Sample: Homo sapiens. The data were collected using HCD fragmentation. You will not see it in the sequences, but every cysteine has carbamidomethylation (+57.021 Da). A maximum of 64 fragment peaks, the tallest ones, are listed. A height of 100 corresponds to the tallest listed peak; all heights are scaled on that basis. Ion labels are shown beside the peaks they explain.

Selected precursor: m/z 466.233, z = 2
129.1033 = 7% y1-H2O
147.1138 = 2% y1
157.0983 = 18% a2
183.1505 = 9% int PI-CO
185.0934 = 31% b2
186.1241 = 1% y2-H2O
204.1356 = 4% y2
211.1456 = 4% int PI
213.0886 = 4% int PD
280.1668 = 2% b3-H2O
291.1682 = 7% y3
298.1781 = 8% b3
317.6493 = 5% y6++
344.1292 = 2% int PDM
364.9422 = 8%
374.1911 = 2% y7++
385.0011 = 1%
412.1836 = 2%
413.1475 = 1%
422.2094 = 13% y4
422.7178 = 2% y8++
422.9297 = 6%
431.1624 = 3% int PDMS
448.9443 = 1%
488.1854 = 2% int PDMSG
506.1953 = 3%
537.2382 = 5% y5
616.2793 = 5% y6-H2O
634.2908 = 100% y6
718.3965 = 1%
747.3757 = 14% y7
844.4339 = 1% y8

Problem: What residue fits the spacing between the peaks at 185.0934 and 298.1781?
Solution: Measured gap 113.0847 versus residue mass 113.0841: a match to leucine or isoleucine (L/I).

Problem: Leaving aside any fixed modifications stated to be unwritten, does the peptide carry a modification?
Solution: No modification to report.

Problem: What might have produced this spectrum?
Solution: SPIPDMSGK - 99%

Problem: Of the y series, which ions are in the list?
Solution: y1, y2, y3, y4, y5, y6, y7 and y8.

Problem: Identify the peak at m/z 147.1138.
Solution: m/z: 147.1138 | Ion: y1 | Description: the last residue (K), charge 1+